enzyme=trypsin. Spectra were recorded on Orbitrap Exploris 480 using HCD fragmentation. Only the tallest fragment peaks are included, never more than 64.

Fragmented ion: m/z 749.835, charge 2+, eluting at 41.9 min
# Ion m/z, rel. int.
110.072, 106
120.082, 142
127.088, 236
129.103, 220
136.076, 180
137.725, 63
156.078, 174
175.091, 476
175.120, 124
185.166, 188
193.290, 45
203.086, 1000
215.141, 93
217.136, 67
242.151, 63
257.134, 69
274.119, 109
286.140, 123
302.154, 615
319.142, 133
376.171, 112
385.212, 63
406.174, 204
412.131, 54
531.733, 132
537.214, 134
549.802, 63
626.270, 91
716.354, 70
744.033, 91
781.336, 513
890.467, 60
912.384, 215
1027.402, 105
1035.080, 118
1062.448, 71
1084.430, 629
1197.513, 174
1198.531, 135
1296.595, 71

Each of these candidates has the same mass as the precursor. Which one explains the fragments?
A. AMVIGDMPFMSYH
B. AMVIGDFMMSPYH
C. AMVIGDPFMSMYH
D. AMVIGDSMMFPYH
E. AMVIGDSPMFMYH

A - AMVIGDMPFMSYH.

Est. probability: 0.99
Assigned peaks:
imm(H): 110.072
imm(F): 120.082
imm(Y): 136.076
y1: 156.078
a2: 175.091
b2: 203.086
int. IGD: 286.140
b3: 302.154
y2: 319.142
int. MPF: 376.171
int. VIGD: 385.212
y3: 406.174
y4: 537.214
int. PFMSY: 626.270
y6: 781.336
y7: 912.384
y8: 1027.402
y9: 1084.430
y10: 1197.513
y11: 1296.595